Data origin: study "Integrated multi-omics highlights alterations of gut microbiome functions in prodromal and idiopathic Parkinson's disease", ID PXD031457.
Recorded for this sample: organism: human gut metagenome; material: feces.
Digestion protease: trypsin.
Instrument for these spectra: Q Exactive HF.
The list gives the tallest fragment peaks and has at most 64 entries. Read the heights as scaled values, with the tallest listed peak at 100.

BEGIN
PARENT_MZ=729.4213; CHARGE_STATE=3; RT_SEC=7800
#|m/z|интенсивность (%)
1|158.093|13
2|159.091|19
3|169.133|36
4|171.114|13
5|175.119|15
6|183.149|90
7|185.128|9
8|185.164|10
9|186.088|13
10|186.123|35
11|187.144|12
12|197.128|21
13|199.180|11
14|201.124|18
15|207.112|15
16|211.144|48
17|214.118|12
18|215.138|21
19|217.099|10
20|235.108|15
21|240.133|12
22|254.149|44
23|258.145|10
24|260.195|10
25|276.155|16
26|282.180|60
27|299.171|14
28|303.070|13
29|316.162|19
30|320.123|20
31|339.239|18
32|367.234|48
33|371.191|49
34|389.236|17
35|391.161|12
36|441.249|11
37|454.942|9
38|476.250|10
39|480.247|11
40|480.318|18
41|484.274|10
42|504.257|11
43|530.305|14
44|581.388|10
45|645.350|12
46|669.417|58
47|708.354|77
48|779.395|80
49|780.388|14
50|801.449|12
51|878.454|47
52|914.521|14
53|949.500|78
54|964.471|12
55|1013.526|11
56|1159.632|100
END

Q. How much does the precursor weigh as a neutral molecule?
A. Computed: 2185.242 Da. Method: (m/z − 1.00728) × 3.

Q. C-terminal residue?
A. K, that is, lysine.

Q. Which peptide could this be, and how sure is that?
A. FSVLTPVGLLPIAVAGFDIEK
Reliability: secure

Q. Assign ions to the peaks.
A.
| m/z | ion |
|---|---|
| 207.112 | a2 |
| 217.099 | b2-H2O |
| 235.108 | b2 |
| 254.149 | internal PVG |
| 258.145 | y2-H2O |
| 276.155 | y2 |
| 282.180 | internal PIA |
| 299.171 | internal AVAG |
| 316.162 | b3-H2O |
| 320.123 | internal GFD |
| 367.234 | internal PVGL |
| 389.236 | y3 |
| 391.161 | internal AGFD |
| 480.318 | internal PVGLL |
| 504.257 | y4 |
| 530.305 | b5-H2O |
| 645.350 | b6 |
| 708.354 | y6 |
| 779.395 | y7 |
| 801.449 | b8 |
| 878.454 | y8 |
| 914.521 | b9 |
| 949.500 | y9 |
| 1159.632 | y11 |

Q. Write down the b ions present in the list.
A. b2, b6, b8 and b9.

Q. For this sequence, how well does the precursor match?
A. With a calculated m/z of 729.4206, the error comes to +1.0 ppm.